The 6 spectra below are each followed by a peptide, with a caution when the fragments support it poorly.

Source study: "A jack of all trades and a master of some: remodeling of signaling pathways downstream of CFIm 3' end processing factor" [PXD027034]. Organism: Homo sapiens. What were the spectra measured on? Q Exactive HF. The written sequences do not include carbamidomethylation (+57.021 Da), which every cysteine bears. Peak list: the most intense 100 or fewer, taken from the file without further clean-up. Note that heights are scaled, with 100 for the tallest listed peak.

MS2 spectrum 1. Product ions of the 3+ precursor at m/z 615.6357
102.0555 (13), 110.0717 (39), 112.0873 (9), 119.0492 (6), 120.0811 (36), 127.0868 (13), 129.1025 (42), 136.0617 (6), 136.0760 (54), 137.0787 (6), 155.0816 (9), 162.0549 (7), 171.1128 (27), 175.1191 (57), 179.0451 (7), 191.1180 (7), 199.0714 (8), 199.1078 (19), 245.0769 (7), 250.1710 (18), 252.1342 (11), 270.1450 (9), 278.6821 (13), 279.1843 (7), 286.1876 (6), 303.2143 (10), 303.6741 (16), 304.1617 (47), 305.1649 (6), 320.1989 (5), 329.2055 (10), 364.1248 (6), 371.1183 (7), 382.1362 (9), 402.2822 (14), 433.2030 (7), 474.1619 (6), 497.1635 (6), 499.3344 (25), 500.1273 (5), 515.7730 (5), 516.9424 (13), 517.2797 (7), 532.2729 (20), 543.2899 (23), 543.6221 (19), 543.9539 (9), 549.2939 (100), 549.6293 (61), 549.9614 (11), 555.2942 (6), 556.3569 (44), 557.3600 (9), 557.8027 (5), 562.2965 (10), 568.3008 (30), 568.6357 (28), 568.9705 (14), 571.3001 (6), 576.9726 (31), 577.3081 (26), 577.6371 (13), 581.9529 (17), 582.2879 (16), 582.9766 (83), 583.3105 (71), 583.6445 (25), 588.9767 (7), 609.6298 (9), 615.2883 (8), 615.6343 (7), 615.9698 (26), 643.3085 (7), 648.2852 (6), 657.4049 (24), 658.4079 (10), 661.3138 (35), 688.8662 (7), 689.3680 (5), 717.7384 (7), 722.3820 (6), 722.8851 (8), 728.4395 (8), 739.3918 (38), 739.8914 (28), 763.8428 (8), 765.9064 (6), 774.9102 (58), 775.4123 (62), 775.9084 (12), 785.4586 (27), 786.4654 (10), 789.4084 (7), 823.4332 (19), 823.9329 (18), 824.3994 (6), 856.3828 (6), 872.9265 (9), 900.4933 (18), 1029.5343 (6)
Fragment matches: [(102.0555, "Imm-E"), (112.0873, "Imm-R-NH3"), (120.0811, "Imm-F"), (171.1128, "a2+"), (175.1191, "y1+"), (199.1078, "b2+"), (252.1342, "b3-H2O+"), (270.1450, "b3+"), (304.1617, "y2+"), (305.1649, "y2+ 13C"), (433.2030, "y3+"), (532.2729, "y4+"), (581.9529, "y14+++"), (582.2879, "y14+++ 13C"), (582.9766, "prec-H3PO4+++"), (583.3105, "prec-H3PO4+++ 13C"), (583.6445, "prec-H3PO4+++ 13C2"), (609.6298, "prec-H2O+++"), (615.6343, "prec+++"), (643.3085, "y5-H2O+"), (661.3138, "y5+"), (688.8662, "y11-H3PO4++"), (689.3680, "y11-H3PO4++ 13C"), (722.3820, "b13-H3PO4++"), (722.8851, "b13-H3PO4++ 13C"), (739.3918, "y12-H3PO4++"), (739.8914, "y12-H3PO4++ 13C"), (774.9102, "y13-H3PO4++"), (775.4123, "y13-H3PO4++ 13C"), (775.9084, "y13-H3PO4++ 13C2"), (789.4084, "y6+"), (823.4332, "y14-H3PO4++"), (823.9329, "y14-H3PO4++ 13C")]
Matches:
* TPATKRS[Phospho]FSKEVEER - 0.75
* TPATKRSFS[Phospho]KEVEER - 0.20
Localization is not certain.
From protein: Eukaryotic translation initiation factor 4 gamma 1 (EIF4G1, Q04637)

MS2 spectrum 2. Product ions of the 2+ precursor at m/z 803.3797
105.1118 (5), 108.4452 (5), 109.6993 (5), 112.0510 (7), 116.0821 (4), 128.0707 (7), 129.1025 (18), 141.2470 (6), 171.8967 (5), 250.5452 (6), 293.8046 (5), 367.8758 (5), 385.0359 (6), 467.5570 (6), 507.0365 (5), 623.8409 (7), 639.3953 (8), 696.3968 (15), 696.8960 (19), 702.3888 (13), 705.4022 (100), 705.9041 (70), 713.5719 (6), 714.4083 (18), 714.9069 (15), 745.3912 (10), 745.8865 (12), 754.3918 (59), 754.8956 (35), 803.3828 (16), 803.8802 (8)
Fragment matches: none made
Matches: not identified

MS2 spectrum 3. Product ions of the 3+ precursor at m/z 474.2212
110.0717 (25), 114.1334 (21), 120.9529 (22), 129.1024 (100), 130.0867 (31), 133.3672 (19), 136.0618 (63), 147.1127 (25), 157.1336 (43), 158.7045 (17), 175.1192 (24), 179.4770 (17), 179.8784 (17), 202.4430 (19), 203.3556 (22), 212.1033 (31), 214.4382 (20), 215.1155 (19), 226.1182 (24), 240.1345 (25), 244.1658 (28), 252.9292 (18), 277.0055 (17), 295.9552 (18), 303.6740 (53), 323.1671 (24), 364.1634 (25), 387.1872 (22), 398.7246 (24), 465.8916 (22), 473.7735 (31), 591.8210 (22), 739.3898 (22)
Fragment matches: none made
Matches: no peptide assigned

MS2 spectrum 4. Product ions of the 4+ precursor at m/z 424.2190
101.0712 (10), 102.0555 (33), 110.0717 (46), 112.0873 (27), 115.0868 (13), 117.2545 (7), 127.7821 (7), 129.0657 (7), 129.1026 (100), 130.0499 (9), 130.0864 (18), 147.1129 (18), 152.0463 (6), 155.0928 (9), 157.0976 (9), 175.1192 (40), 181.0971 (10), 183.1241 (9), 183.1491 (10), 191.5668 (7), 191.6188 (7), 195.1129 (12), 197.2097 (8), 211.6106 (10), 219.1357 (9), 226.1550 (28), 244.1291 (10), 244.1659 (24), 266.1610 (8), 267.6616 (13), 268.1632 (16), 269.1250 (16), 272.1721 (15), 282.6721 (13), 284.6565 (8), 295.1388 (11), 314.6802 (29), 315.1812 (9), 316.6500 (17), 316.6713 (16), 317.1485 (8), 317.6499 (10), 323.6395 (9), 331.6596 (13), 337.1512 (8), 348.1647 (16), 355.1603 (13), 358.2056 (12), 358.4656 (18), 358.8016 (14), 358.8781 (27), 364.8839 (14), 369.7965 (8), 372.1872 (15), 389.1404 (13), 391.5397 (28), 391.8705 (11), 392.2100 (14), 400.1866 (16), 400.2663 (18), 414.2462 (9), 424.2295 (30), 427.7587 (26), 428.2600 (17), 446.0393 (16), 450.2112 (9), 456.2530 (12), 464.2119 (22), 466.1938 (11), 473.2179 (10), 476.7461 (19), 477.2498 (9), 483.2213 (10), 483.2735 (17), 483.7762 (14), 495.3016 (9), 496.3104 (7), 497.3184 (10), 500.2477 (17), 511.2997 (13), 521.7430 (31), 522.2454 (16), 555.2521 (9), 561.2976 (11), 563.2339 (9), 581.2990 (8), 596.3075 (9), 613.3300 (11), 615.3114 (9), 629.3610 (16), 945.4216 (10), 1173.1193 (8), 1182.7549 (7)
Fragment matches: [(101.0712, "Imm-Q"), (102.0555, "Imm-E"), (129.1026, "y1-H2O+"), (130.0864, "y1-NH3+"), (147.1129, "y1+"), (157.0976, "y3-H3PO4++"), (226.1550, "y2-H2O+"), (244.1291, "b2+"), (244.1659, "y2+"), (355.1603, "b3-NH3+"), (372.1872, "b3+"), (427.7587, "y8-H3PO4++"), (428.2600, "y8-H3PO4++ 13C"), (476.7461, "y8++"), (477.2498, "y8++ 13C"), (483.2213, "b4-NH3+"), (500.2477, "b4+"), (596.3075, "b5-NH3+"), (613.3300, "b5+"), (629.3610, "y6-H3PO4+")]
Matches:
* KDQQLEPKKSTS[Phospho]PK - 0.85
* KDQQLEPKKST[Phospho]SPK - 0.10
Localization is not certain.
Bonds covered: 7 of 13
From protein: Stromal membrane-associated protein 1 (SMAP1, Q8IYB5)
Order taken from the database: K1-D2, P7-S12

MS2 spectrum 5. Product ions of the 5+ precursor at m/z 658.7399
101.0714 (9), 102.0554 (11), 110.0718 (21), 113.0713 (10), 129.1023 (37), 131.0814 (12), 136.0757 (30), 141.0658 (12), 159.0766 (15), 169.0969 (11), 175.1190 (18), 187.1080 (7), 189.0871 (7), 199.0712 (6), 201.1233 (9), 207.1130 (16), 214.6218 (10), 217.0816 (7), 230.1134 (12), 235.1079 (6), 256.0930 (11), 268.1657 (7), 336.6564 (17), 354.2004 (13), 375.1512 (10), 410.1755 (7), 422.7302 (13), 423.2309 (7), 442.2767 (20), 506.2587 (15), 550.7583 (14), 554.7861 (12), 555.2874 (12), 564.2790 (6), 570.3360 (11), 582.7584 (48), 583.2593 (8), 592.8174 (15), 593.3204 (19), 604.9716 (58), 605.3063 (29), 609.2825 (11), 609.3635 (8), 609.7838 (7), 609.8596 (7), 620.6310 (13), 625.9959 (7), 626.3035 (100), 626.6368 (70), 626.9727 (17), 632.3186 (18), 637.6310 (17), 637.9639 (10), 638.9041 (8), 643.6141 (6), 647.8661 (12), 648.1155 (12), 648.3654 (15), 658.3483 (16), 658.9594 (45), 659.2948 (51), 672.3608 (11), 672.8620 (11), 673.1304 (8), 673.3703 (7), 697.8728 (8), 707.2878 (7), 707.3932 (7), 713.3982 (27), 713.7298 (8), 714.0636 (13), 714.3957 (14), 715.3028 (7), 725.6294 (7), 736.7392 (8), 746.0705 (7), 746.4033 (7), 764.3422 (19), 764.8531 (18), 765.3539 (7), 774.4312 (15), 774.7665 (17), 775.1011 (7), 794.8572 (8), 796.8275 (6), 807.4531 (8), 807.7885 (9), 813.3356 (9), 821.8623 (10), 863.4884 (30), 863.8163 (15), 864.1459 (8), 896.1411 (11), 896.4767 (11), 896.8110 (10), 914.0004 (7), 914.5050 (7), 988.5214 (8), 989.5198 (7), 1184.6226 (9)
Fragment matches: none made
Matches: unassigned

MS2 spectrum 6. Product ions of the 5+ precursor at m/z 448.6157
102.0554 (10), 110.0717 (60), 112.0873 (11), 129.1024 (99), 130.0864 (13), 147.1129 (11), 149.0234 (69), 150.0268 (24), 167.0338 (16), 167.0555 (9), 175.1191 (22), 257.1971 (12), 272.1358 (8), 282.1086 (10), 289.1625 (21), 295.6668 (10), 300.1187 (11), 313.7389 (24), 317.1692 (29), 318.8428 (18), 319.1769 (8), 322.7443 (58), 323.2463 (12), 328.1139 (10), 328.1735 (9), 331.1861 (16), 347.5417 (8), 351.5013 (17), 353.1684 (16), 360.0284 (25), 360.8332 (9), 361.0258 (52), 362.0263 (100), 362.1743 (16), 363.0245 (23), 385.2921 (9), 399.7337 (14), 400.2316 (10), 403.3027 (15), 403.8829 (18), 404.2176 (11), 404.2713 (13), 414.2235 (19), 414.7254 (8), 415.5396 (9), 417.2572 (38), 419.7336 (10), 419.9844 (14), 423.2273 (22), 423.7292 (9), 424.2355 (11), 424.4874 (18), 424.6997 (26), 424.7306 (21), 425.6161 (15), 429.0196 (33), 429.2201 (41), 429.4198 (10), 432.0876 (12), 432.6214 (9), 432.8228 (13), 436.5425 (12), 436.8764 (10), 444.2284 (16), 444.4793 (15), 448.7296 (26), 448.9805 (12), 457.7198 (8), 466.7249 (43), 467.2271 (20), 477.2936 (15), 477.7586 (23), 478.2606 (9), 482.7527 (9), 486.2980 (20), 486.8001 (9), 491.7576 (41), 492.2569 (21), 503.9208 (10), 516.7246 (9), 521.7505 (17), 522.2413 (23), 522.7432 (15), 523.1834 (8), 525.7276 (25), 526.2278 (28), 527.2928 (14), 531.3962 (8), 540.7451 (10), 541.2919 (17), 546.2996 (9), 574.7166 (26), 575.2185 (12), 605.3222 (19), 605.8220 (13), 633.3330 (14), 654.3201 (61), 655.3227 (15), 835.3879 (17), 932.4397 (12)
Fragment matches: [(102.0554, "Imm-E"), (110.0717, "Imm-H"), (112.0873, "Imm-R-NH3"), (175.1191, "y1+"), (272.1358, "y2-NH3+"), (282.1086, "internal-PSD-H2O"), (289.1625, "y2+"), (295.6668, "b5-H3PO4++"), (300.1187, "internal-PSD"), (317.1692, "y5++"), (331.1861, "b6-H3PO4++"), (360.8332, "b9+++"), (417.2572, "y3+"), (423.2273, "b8-H3PO4++"), (423.7292, "b8-H3PO4++ 13C"), (429.0196, "prec-H3PO4^5"), (429.2201, "prec-H3PO4^5 13C"), (429.4198, "prec-H3PO4^5 13C2"), (436.5425, "b11+++"), (436.8764, "b11+++ 13C"), (457.7198, "y8-H2O++"), (466.7249, "y8++"), (467.2271, "y8++ 13C"), (491.7576, "b9-H3PO4++"), (492.2569, "b9-H3PO4++ 13C"), (521.7505, "y9-H2O++"), (522.2413, "y9-NH3++"), (522.7432, "y9-NH3++ 13C"), (540.7451, "b9++"), (541.2919, "b10-H3PO4++"), (546.2996, "y4+"), (605.3222, "b11-H3PO4++"), (605.8220, "b11-H3PO4++ 13C"), (633.3330, "y5+"), (835.3879, "y7+"), (932.4397, "y8+")]
Matches:
* RRHAS[Phospho]APSHVQPSDSEKNR - 0.99
Bonds covered: 8 of 18
From protein: TBC1 domain family member 4 (TBC1D4, O60343)
Order taken from the database: R1-H9, V10-Q11, S13-D14